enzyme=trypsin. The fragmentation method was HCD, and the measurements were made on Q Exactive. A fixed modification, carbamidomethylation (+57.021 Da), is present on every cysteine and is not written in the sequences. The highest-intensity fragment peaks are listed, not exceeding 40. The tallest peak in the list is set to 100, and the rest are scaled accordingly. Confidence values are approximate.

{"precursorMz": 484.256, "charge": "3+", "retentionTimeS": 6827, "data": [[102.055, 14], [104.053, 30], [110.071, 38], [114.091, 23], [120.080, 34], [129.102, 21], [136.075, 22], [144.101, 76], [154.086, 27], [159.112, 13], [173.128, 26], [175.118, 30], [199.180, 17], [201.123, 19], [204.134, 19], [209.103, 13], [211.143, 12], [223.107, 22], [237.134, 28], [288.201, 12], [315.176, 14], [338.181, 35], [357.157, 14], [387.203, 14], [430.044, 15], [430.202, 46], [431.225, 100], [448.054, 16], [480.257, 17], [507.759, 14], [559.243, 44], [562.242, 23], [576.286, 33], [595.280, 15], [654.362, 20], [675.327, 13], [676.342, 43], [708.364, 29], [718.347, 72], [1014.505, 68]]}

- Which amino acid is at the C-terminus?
  K, lysine.

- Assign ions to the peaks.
  204.134 [y2 +GK]; 562.242 [y5 +DNE]; 675.327 [y6 +L]; 1014.505 [y9 +PEL]; 507.759 [y9^2]; 576.286 [y10^2 +H]; 676.342 [y12^2 +TV]; 201.123 [b2 +VT]; 129.102 [y1-H2O]; 173.128 [a2]; 338.181 [int(TVH)]; 102.055 [imm(E)]; 110.071 [imm(H)]

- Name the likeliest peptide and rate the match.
  VTVHPELLDNEGK
Reliability: secure